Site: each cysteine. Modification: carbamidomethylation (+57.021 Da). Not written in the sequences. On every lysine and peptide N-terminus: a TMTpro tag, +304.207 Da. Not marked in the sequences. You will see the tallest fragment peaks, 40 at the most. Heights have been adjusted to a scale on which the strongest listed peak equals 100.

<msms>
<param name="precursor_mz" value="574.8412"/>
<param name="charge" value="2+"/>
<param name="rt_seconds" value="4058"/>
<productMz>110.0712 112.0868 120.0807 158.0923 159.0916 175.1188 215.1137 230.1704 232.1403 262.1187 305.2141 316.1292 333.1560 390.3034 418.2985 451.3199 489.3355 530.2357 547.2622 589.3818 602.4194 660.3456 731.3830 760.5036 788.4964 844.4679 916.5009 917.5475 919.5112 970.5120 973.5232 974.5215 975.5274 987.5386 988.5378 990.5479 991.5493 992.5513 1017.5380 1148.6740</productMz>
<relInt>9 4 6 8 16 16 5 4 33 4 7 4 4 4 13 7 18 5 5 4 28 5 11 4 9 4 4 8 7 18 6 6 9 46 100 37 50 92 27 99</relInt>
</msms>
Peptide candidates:
  LALWEGR, firm, 99%
Modifications: only the fixed ones
Theoretical neutral mass: 1147.6674 Da
Explained intensity: 40%
Backbone bonds with an ion: 6 of 6
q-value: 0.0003
Protein: FERM, ARHGEF and pleckstrin domain-containing protein 1 (Farp1, F1LYQ8)
Protein positions: 609-615
Species: Rattus norvegicus
Neutral mass: 1147.668 Da
Assignments: 112.0868 -> immonium R-NH3, 158.0923 -> y1-NH3, 159.0916 -> immonium W, 175.1188 -> y1, 215.1137 -> y2-NH3, 232.1403 -> y2, 305.2141 -> cleaved tag, 390.3034 -> a1, 418.2985 -> b1, 489.3355 -> b2, 530.2357 -> y4-NH3, 547.2622 -> y4, 602.4194 -> b3, 660.3456 -> y5, 731.3830 -> y6, 760.5036 -> a4, 788.4964 -> b4, 917.5475 -> b5, 1148.6740 -> precursor

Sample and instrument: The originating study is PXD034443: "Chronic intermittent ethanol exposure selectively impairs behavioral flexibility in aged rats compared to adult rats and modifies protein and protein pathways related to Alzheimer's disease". Species: Rattus norvegicus. Sample conditions: material: hippocampus; time: aged (70 weeks old at start); tmt mix: ethanol gavage and water gavage rats; fraction: 12. The protein sample was treated with trypsin for digestion. The peptides were measured on Q Exactive HF.